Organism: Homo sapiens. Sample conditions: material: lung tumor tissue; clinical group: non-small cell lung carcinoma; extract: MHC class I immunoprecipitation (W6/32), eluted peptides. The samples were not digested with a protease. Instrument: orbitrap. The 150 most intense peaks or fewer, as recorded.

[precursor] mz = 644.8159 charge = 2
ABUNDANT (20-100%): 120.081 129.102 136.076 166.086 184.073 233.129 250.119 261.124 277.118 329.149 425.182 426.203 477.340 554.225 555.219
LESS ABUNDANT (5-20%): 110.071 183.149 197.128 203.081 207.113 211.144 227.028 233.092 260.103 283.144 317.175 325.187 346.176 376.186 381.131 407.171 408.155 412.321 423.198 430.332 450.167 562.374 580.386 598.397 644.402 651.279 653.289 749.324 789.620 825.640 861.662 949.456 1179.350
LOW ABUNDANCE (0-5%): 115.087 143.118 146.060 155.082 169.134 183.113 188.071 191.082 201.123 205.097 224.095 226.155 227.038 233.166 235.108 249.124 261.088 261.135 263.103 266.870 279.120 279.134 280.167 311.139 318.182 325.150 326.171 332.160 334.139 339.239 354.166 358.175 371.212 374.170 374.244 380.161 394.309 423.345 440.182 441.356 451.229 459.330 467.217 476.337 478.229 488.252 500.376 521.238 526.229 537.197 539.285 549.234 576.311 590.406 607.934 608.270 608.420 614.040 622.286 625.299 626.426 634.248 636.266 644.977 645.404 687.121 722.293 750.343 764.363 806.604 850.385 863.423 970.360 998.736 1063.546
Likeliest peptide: NYFEVPLPYF
Assignment confidence: 0.99
Elemental formula: C66H85N11O16; Theoretical neutral mass: 1287.6176 Da; Intensity explained: 39%; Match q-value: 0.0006; Species: Homo sapiens
What each peak is:
* 120.081 = immonium F
* 136.076 = immonium Y
* 166.086 = y1
* 250.119 = a2
* 260.103 = b2-H2O
* 261.088 = b2-NH3
* 311.139 = y2-H2O
* 326.171 = internal-EVP
* 329.149 = y2
* 358.175 = internal-FEV-H2O
* 376.186 = internal-FEV
* 407.171 = b3-H2O
* 408.155 = b3-NH3
* 425.182 = b3
* 426.203 = y3
* 440.182 = internal-YFE
* 526.229 = a4
* 537.197 = b4-NH3
* 539.285 = y4
* 554.225 = b4
* 625.299 = a5
* 636.266 = b5-NH3
* 653.289 = b5
* 750.343 = b6
* 863.423 = b7